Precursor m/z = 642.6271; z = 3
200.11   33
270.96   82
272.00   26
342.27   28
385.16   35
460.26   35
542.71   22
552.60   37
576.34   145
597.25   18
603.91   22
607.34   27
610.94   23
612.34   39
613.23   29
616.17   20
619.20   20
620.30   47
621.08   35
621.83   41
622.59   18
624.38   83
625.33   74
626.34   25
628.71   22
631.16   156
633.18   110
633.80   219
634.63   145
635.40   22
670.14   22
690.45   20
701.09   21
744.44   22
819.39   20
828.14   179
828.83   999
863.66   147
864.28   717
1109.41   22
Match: unknown
Measured neutral mass: 1924.859 Da

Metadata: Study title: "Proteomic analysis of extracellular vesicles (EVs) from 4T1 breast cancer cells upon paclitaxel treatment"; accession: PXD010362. Sample: Mus musculus. The sample: strain: 4T1; material: extracellular vesicles; treatment: vehicle (cremophor); time: 72 h; medium: EV-depleted medium with 5% FBS. Acquired on LTQ Orbitrap Elite. MS2 resolution: low (0.5 m/z tolerance).